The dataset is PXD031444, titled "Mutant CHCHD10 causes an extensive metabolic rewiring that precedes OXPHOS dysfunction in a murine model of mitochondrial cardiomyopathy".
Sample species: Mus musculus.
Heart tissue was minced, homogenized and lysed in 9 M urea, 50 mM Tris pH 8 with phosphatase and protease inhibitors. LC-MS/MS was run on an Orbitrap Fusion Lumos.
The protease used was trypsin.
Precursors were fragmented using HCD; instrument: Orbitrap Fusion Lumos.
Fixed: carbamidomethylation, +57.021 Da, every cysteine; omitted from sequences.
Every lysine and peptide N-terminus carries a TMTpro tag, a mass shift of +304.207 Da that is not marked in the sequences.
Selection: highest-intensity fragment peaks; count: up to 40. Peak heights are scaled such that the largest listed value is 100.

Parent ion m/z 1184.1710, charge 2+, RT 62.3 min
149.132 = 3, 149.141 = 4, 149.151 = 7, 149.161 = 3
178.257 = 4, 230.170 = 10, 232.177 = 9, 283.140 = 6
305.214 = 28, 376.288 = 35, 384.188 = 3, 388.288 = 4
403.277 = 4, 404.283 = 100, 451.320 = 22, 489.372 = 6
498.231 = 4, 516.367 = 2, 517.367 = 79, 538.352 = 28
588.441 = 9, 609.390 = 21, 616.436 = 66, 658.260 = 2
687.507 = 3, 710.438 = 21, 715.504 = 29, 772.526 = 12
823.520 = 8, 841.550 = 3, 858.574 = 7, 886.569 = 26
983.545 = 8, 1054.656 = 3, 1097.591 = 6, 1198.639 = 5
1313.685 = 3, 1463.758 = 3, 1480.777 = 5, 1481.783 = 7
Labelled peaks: 451.320 (y1 +K) | 538.352 (y2 +S) | 609.390 (y3 +A) | 710.438 (y4 +T) | 823.520 (y5 +L) | 983.545 (y6 +C) | 1097.591 (y7 +N) | 1198.639 (y8 +T) | 1480.777 (y11 +PAN) | 404.283 (b1 +V) | 517.367 (b2 +I) | 616.436 (b3 +V) | 715.504 (b4 +V) | 772.526 (b5 +G) | 886.569 (b6 +N) | 1054.656 (b8 +PA) | 1463.758 (y11-17) | 376.288 (a1) | 489.372 (a2) | 588.441 (a3) | 687.507 (a4) | 858.574 (a6) | 283.140 (internal NPA) | 384.188 (internal PANT) | 498.231 (internal PANTN) | 658.260 (internal PANTNC) | 305.214 (whole tag) | 1481.783 (y11+i)
Peptide: VIVVGNPANTNCLTASK as its M+1 isotope
Reliability: 0.80
Close rivals: VIVVGNPAN(deam)TNCLTASK (0.10)
Source protein: Malate dehydrogenase, cytoplasmic (Mdh1, P14152); Location: 126-142; Taxon: Mus musculus; Observed mass: 2366.327 Da (M+1 peak)